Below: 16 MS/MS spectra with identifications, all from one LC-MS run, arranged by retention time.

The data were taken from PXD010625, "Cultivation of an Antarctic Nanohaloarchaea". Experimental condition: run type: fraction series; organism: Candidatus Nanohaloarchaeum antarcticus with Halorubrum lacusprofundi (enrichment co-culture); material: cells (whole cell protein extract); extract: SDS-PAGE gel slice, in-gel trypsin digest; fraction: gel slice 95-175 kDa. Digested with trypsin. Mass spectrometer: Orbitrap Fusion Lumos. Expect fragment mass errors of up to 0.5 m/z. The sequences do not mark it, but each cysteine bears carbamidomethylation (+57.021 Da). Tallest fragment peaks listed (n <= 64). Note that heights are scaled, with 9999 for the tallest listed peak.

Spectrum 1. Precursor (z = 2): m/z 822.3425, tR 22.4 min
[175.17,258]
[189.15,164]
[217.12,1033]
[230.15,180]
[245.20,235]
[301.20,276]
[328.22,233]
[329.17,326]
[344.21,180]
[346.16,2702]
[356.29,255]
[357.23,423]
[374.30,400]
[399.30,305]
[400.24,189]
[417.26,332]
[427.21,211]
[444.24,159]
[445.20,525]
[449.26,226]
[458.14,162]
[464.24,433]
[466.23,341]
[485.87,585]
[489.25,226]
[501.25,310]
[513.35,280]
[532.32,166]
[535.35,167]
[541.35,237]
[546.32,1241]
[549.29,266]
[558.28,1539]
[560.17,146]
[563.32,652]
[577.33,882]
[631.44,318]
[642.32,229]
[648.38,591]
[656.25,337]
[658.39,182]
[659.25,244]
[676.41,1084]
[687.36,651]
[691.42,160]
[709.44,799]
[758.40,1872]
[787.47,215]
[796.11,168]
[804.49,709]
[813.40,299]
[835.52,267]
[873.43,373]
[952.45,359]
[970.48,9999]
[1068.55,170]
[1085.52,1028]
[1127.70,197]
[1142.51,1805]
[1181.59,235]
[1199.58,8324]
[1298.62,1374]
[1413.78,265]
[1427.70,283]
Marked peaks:
y1: 175.17
y4: 444.24
y5: 501.25
y6: 558.28
y7: 687.36
y8: 758.40
y9: 873.43
y10: 970.48
y10²⁺: 485.87
y11: 1085.52
y12: 1142.51
y13: 1199.58
y14: 1298.62
y15: 1427.70
b2: 217.12
b3: 346.16
b4: 445.20
y10-H2O: 952.45
y13-H2O: 1181.59
b3-H2O: 328.22
b3-NH3: 329.17
b7-H2O: 656.25
a2: 189.15
a4: 417.26
precursor-H2O²⁺: 813.40
Peptide call: TDEVGGDPDAEGGGPDR (0.99)
Monoisotopic mass: 1642.6707 Da
Measured neutral mass: 1642.670 Da

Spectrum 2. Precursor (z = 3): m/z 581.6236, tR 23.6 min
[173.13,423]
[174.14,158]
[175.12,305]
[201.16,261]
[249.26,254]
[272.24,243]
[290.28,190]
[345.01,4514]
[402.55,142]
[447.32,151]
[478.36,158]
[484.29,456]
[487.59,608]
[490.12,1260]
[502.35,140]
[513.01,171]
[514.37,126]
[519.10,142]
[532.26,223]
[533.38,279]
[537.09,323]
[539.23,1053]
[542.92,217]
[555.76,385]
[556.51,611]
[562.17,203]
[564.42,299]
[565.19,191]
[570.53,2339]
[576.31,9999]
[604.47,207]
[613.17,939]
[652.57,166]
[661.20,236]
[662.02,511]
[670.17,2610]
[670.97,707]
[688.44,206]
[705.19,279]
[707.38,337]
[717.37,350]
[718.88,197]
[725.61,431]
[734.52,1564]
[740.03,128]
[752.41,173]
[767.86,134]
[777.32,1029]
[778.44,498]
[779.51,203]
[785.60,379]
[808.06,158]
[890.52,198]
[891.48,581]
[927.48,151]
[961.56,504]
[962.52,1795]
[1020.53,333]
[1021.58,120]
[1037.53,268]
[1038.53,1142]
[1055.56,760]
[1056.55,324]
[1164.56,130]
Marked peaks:
y1: 175.12
y5: 688.44
y5²⁺: 345.01
y8²⁺: 487.59
y9²⁺: 555.76
y10²⁺: 613.17
y11²⁺: 670.17
b9: 1055.56
y2-H2O: 272.24
b9-H2O: 1037.53
b9-NH3: 1038.53
a2: 249.26
b9 M+1: 1056.55
Peptide call: EFKNNHGIDLREDR (0.99)
Monoisotopic mass: 1741.8496 Da
Measured neutral mass: 1741.849 Da

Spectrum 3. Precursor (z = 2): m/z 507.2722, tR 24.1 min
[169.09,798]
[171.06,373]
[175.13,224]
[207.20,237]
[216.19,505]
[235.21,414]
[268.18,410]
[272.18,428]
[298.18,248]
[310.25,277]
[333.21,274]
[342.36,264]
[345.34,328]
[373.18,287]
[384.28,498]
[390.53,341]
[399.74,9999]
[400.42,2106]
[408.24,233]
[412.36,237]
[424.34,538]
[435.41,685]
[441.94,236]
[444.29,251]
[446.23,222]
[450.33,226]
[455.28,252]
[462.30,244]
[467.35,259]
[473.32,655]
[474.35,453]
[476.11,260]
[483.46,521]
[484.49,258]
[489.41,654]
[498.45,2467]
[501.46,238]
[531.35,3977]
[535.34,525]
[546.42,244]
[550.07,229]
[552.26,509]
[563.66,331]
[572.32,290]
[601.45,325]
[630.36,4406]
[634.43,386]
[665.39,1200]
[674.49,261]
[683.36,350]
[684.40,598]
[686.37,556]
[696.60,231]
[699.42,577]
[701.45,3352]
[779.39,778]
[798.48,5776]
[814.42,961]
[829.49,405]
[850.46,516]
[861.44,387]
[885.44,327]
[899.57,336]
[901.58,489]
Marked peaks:
y1: 175.13
y3: 345.34
y4: 474.35
y5: 531.35
y6: 630.36
y7: 701.45
y8: 798.48
y8²⁺: 399.74
b3: 216.19
b5: 384.28
b6: 483.46
y7-NH3: 684.40
precursor-H2O²⁺: 498.45
Peptide call: SGAPAVGEAVR (0.99)
Monoisotopic mass: 1012.5302 Da
Measured neutral mass: 1012.530 Da

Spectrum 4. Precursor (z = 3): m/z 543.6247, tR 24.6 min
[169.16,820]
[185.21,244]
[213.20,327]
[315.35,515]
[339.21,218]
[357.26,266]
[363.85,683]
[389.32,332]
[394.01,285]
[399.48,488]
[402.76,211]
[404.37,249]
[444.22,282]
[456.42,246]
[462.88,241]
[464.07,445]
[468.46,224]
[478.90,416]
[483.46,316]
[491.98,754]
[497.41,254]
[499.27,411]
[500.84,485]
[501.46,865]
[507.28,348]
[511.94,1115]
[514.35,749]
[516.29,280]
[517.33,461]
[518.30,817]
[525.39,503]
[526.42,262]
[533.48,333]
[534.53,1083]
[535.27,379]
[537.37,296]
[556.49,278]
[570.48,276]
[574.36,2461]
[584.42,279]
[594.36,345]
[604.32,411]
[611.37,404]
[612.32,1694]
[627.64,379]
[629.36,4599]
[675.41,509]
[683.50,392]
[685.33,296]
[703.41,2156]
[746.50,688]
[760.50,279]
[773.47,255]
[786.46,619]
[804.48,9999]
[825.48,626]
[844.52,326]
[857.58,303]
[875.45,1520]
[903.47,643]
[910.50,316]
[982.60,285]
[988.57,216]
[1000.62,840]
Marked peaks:
y3: 389.32
y4: 517.33
y5: 574.36
y6: 703.41
y7: 804.48
y7²⁺: 402.76
y8: 903.47
y9: 1000.62
y9²⁺: 500.84
b3: 357.26
b4: 444.22
b6: 629.36
b7²⁺: 363.85
b8: 825.48
b3-H2O: 339.21
b6-H2O: 611.37
Peptide call: DKLSGQPVTEGQTIR (0.99)
Monoisotopic mass: 1627.8529 Da
Measured neutral mass: 1627.852 Da

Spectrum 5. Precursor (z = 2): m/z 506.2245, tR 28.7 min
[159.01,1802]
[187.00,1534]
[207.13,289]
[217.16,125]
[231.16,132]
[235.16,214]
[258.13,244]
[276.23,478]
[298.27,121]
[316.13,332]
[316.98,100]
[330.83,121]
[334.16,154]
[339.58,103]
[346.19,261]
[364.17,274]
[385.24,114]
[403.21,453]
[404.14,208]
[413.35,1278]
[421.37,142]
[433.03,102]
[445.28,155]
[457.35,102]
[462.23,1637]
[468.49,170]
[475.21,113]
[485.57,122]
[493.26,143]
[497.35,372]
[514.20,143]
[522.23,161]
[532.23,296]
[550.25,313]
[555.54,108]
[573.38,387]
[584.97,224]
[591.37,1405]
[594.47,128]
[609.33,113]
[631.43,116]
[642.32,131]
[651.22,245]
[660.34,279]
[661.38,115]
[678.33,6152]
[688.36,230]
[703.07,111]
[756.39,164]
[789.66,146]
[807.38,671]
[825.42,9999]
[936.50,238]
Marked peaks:
y2: 276.23
y3: 462.23
y4: 591.37
y5: 678.33
y6: 825.42
y6²⁺: 413.35
b2: 187.00
b5: 550.25
y2-H2O: 258.13
y4-H2O: 573.38
y5-H2O: 660.34
y6-H2O: 807.38
y7-H2O: 936.50
b3-H2O: 316.13
b4-H2O: 403.21
b5-H2O: 532.23
precursor-H2O²⁺: 497.35
Peptide call: GEFSEWEK (0.99)
Monoisotopic mass: 1010.4345 Da
Measured neutral mass: 1010.434 Da

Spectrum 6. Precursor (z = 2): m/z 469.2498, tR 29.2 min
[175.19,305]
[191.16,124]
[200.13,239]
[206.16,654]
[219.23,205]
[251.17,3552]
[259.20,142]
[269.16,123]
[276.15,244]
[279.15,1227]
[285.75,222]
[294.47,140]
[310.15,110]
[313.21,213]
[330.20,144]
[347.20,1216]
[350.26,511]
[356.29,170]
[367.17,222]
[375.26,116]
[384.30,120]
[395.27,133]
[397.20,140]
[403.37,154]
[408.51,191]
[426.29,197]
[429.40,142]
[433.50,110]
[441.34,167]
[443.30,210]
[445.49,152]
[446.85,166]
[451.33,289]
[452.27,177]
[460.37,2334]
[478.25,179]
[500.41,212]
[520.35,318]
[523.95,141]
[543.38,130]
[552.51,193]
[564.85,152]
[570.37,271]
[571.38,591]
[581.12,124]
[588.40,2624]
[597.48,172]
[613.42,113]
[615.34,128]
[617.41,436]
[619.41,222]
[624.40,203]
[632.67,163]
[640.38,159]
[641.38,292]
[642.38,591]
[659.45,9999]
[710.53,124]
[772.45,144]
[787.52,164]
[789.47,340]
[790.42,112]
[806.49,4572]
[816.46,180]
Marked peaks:
y1: 175.19
y2: 276.15
y3: 347.20
y4: 460.37
y5: 588.40
y6: 659.45
y7: 806.49
b2: 279.15
b3: 350.26
y4-NH3: 443.30
y5-H2O: 570.37
y5-NH3: 571.38
y5-H2O²⁺: 285.75
y6-H2O: 641.38
y6-NH3: 642.38
y7-NH3: 789.47
a2: 251.17
y7-NH3 M+1: 790.42
Peptide call: MFAQLATR (0.99)
Monoisotopic mass: 936.4851 Da
Measured neutral mass: 936.485 Da

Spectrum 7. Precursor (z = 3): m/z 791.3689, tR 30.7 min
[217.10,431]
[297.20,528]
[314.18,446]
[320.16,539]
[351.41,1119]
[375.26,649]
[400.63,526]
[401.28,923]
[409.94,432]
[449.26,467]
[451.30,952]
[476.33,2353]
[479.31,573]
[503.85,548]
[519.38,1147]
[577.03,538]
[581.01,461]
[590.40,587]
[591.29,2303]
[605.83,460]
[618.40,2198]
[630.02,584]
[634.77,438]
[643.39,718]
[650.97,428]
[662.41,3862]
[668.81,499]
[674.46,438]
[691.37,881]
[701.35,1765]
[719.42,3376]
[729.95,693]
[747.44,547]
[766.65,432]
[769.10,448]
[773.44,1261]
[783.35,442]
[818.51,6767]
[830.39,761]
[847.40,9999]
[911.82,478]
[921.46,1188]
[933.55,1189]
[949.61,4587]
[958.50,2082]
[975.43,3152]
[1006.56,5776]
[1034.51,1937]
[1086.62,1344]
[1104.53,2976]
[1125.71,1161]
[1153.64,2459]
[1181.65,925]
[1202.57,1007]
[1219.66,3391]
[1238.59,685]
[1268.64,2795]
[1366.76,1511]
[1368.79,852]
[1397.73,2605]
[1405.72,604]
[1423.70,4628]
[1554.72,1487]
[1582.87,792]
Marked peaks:
y3: 375.26
y4: 476.33
y5: 591.29
y6: 662.41
y8: 847.40
y9: 975.43
y10: 1104.53
y11: 1219.66
y12: 1366.76
y13: 1423.70
y14: 1554.72
b2: 320.16
b5: 519.38
b6: 618.40
b7: 719.42
b8: 818.51
b8²⁺: 409.94
b10: 1006.56
b10²⁺: 503.85
b11: 1153.64
b12: 1268.64
b12²⁺: 634.77
b13: 1397.73
b15: 1582.87
y7-NH3: 773.44
y8-NH3: 830.39
y9-NH3: 958.50
y10-H2O: 1086.62
y11-NH3: 1202.57
y13-H2O: 1405.72
b7-H2O: 701.35
b7-H2O²⁺: 351.41
a6: 590.40
Peptide call: RYGAAVTVMGFDEQGQADTAER (0.99)
Monoisotopic mass: 2371.0863 Da
Measured neutral mass: 2371.085 Da

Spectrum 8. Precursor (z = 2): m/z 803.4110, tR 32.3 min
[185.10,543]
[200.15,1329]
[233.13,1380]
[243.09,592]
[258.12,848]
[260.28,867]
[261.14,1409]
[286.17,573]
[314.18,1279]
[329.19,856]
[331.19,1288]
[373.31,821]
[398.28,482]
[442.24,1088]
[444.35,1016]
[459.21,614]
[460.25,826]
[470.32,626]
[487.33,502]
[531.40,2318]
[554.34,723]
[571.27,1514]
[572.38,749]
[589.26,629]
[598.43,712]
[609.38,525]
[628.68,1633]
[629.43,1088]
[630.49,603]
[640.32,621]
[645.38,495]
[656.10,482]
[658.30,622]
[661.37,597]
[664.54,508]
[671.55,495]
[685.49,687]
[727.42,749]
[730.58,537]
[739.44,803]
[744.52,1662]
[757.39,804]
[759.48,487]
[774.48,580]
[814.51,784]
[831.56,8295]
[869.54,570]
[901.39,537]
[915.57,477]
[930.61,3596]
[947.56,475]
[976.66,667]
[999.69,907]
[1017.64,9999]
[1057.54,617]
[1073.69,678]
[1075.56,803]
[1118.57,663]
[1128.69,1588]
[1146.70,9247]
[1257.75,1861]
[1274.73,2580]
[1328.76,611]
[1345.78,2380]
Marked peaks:
y2: 260.28
y3: 373.31
y4: 444.35
y5: 531.40
y6: 630.49
y7: 744.52
y8: 831.56
y9: 930.61
y10: 1017.64
y11: 1146.70
y12: 1274.73
y13: 1345.78
b2: 261.14
b4: 460.25
b5: 589.26
b10: 1075.56
y7-NH3: 727.42
y8-NH3: 814.51
y10-H2O: 999.69
y11-H2O: 1128.69
y12-NH3: 1257.75
b2-H2O: 243.09
b3-H2O: 314.18
b4-H2O: 442.24
b5-H2O: 571.27
b6-H2O: 658.30
b7-H2O: 757.39
b10-H2O: 1057.54
a2: 233.13
Peptide call: EMAQESVSNVSAIIK (0.99)
Monoisotopic mass: 1604.8080 Da
Measured neutral mass: 1604.807 Da

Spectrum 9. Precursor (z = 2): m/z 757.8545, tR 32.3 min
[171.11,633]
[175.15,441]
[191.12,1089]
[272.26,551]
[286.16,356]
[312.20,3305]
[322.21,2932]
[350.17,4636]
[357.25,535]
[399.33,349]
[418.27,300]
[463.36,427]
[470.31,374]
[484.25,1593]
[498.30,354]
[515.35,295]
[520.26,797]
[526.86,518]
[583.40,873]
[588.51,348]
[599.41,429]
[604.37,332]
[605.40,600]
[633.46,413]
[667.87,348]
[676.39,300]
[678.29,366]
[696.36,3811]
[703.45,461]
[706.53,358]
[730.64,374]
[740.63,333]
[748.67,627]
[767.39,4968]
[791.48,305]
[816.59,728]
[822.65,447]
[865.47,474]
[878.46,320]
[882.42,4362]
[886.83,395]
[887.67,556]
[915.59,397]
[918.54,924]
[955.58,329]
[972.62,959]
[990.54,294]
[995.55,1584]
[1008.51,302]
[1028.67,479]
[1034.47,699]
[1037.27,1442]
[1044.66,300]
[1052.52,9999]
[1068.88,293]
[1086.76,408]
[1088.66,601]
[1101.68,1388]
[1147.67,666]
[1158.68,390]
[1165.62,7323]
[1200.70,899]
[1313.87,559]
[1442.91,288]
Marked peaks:
y1: 175.15
y2: 312.20
y4: 484.25
y5: 599.41
y6: 696.36
y7: 767.39
y8: 882.42
y9: 995.55
y9²⁺: 498.30
y10: 1052.52
y10²⁺: 526.86
y11: 1165.62
y11²⁺: 583.40
y12²⁺: 676.39
b2: 350.17
b3: 463.36
b4: 520.26
b5: 633.46
b10: 1088.66
y6-H2O: 678.29
y8-NH3: 865.47
y10-H2O: 1034.47
y11-H2O: 1147.67
a2: 322.21
a5: 605.40
a7: 791.48
Peptide call: YWIGLDAPDGDHR (0.99)
Monoisotopic mass: 1513.6950 Da
Measured neutral mass: 1513.694 Da

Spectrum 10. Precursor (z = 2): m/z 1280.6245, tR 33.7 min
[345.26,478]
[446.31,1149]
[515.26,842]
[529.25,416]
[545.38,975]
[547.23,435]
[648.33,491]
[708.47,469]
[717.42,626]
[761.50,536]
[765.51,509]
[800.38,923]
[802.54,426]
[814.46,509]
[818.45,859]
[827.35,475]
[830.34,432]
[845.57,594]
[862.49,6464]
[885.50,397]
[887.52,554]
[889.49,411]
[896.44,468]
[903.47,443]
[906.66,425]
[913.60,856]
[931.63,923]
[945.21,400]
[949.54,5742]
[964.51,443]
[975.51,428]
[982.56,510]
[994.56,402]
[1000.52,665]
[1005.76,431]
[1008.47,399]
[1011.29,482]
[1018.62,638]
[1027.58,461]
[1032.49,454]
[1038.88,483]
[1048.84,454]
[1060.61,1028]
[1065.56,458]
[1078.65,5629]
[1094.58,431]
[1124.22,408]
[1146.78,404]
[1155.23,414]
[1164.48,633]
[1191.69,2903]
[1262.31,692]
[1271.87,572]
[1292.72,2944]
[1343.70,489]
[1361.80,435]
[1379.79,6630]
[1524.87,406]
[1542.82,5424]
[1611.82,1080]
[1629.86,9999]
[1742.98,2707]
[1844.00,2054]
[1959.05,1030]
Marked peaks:
y4: 446.31
y5: 545.38
y6: 708.47
y7: 765.51
y8: 862.49
y9: 949.54
y10: 1078.65
y11: 1191.69
y12: 1292.72
y13: 1379.79
y14: 1542.82
y15: 1629.86
y16: 1742.98
y17: 1844.00
y18: 1959.05
b5: 515.26
b7: 717.42
b8: 818.45
b10: 1018.62
b15: 1611.82
y8-NH3: 845.57
y10-H2O: 1060.61
y13-H2O: 1361.80
y14-H2O: 1524.87
b8-H2O: 800.38
b10-H2O: 1000.52
b11-NH3: 1164.48
a9: 903.47
b9-H2O or y17-H2O²⁺: 913.60
b9 or y9-H2O: 931.63
precursor-H2O²⁺: 1271.87
Peptide call: AVSQESDTLSYSTIESPGYVGTIR (0.99)
Monoisotopic mass: 2559.2340 Da
Measured neutral mass: 2559.234 Da

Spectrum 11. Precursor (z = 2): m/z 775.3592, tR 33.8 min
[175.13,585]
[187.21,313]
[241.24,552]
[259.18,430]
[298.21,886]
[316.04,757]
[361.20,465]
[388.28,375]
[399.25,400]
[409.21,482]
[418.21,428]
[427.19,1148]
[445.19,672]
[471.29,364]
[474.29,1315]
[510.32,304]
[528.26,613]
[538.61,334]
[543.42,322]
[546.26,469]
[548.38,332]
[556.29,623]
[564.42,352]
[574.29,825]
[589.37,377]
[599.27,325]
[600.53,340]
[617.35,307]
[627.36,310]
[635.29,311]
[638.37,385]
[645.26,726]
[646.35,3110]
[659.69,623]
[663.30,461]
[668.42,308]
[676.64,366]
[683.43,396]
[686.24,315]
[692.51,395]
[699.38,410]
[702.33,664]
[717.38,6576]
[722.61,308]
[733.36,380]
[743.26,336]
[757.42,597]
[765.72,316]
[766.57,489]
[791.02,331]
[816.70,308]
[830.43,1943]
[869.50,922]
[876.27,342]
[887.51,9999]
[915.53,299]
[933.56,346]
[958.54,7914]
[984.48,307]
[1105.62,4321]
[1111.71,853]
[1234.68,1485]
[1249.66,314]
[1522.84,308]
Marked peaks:
y1: 175.13
y3: 361.20
y4: 474.29
y5: 589.37
y6: 646.35
y7: 717.38
y8: 830.43
y9: 887.51
y10: 958.54
y11: 1105.62
y12: 1234.68
b2: 187.21
b3: 316.04
b4: 445.19
b6: 663.30
y7-H2O: 699.38
y9-H2O: 869.50
b3-H2O: 298.21
b4-H2O: 427.19
b5-H2O: 574.29
b6-H2O: 645.26
b7-H2O: 702.33
a6: 635.29
a10: 933.56
precursor-H2O²⁺: 766.57
Peptide call: EGEEFAGIAGDIADR (0.99)
Monoisotopic mass: 1548.7056 Da
Measured neutral mass: 1548.704 Da

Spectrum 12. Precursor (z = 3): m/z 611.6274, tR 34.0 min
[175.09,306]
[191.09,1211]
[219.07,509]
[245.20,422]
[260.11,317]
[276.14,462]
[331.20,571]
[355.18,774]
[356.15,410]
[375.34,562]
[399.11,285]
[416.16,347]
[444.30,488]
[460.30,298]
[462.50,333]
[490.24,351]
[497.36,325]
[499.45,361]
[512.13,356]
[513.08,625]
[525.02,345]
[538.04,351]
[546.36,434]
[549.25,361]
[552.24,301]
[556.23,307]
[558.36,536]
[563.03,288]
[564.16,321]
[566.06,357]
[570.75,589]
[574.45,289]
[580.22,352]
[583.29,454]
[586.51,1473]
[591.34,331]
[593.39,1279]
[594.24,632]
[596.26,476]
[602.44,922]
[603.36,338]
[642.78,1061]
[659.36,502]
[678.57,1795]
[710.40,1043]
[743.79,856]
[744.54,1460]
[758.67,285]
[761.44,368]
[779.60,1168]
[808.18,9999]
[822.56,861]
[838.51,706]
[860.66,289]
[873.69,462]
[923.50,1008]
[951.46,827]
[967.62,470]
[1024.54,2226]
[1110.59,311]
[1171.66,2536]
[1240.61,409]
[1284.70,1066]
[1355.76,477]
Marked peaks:
y1: 175.09
y3: 375.34
y4: 490.24
y6: 710.40
y7: 838.51
y8: 967.62
y9: 1024.54
y10: 1171.66
y10²⁺: 586.51
y11: 1284.70
y11²⁺: 642.78
y12: 1355.76
y12²⁺: 678.57
y13²⁺: 743.79
y14²⁺: 779.60
y15²⁺: 808.18
y16²⁺: 873.69
b2: 219.07
b3: 276.14
b6: 549.25
b5-H2O: 460.30
a2: 191.09
Peptide call: SMGAMALFGEKYGDTVR (0.99)
Monoisotopic mass: 1831.8597 Da
Measured neutral mass: 1831.860 Da

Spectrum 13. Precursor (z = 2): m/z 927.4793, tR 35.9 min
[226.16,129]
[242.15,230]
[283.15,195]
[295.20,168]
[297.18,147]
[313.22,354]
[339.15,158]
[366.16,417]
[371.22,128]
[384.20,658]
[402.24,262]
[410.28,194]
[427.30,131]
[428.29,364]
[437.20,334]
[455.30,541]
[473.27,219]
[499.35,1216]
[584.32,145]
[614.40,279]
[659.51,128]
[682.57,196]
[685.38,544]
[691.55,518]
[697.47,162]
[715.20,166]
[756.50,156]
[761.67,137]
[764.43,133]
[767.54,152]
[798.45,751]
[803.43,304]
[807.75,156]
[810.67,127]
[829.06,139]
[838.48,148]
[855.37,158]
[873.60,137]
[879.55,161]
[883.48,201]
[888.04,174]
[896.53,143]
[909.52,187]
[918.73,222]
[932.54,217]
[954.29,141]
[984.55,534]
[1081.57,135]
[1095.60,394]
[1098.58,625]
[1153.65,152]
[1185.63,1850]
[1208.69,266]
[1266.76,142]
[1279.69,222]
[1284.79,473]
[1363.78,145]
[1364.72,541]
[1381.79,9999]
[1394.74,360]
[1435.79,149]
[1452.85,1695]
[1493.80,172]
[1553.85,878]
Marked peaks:
y4: 428.29
y5: 499.35
y6: 614.40
y7: 685.38
y8: 798.45
y9: 984.55
y10: 1098.58
y11: 1185.63
y12: 1284.79
y13: 1381.79
y13²⁺: 691.55
y14: 1452.85
y15: 1553.85
b5: 402.24
b6: 473.27
y13-NH3: 1364.72
b5-H2O: 384.20
b6-H2O: 455.30
precursor-H2O²⁺: 918.73
Peptide call: AASATAPVSNWLADAGPVR (0.99)
Monoisotopic mass: 1852.9432 Da
Measured neutral mass: 1852.944 Da

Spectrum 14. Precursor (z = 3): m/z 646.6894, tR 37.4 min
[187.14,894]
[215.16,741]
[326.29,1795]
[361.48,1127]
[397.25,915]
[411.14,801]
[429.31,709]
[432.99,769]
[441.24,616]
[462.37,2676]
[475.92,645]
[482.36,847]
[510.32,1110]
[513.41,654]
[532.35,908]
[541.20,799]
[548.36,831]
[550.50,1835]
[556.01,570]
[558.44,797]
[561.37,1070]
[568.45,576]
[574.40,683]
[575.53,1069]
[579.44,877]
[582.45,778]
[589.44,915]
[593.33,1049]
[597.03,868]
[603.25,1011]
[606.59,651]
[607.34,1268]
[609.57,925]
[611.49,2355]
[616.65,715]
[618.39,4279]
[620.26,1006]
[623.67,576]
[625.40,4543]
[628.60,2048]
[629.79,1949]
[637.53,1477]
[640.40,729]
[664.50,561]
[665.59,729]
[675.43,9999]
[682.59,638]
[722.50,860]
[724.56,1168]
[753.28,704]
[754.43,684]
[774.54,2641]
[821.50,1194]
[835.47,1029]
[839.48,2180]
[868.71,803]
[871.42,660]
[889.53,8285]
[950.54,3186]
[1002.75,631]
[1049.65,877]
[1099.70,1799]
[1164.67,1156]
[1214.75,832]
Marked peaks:
y4: 462.37
y5: 561.37
y6: 618.39
y7: 675.43
y8: 774.54
y9: 889.53
y10: 1002.75
y11: 1099.70
y11²⁺: 550.50
y12: 1214.75
y13²⁺: 664.50
b2: 215.16
b5: 482.36
b6: 611.49
b7: 724.56
b8: 839.48
b10: 1049.65
b11: 1164.67
b6-H2O: 593.33
b8-H2O: 821.50
a2: 187.14
Peptide call: LTPVAELDPIDVGGVTVSR (0.99)
Monoisotopic mass: 1937.0470 Da
Measured neutral mass: 1937.046 Da

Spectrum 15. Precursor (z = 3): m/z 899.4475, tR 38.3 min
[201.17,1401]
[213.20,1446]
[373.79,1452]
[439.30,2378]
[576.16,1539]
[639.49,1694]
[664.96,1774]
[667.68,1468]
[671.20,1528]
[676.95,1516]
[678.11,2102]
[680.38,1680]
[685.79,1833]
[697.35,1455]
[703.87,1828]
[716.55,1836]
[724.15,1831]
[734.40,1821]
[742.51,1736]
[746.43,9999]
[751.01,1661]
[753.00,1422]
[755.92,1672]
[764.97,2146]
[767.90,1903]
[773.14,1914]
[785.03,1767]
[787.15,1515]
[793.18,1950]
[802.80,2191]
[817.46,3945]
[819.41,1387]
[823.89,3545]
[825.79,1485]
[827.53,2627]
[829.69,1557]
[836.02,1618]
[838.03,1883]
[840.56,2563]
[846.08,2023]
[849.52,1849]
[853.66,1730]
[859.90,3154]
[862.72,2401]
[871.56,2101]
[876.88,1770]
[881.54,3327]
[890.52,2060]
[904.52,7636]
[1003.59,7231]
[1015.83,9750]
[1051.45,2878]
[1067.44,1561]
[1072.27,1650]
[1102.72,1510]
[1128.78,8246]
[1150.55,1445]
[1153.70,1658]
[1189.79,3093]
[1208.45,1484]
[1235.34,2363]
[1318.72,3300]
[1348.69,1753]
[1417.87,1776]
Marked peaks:
y7: 746.43
y8: 817.46
y9: 904.52
y10: 1003.59
y11: 1102.72
y12: 1189.79
y13: 1318.72
y14: 1417.87
y20²⁺: 1015.83
y22²⁺: 1128.78
y22³⁺: 753.00
y24³⁺: 823.89
b11: 1208.45
a2: 201.17
Peptide call: DLPDPEPSLDEAVESVVSAPSTASKR (0.90)
Monoisotopic mass: 2695.3188 Da
Measured neutral mass: 2695.321 Da

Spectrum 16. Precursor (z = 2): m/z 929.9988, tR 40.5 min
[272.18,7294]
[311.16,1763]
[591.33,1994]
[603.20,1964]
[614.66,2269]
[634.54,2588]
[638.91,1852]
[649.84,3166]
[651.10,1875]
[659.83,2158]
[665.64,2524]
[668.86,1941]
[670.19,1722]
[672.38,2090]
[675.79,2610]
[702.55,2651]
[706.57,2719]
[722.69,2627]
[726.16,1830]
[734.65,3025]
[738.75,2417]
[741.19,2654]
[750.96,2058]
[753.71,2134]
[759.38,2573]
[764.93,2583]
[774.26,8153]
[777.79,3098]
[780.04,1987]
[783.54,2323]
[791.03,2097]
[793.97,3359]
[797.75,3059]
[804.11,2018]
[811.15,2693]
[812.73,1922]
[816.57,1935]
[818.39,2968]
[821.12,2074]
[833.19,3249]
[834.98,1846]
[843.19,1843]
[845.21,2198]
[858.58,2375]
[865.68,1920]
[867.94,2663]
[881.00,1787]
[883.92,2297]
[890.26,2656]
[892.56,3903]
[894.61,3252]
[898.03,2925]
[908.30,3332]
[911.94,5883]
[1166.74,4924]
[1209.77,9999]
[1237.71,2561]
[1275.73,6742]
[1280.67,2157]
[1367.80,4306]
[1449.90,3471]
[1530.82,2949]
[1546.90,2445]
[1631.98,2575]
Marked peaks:
y2: 272.18
y10: 1166.74
y11: 1237.71
y13: 1449.90
y14: 1546.90
y14²⁺: 774.26
Peptide call: IQAPPDAPLLDLVEDPR (0.90)
Monoisotopic mass: 1857.9836 Da
Measured neutral mass: 1857.983 Da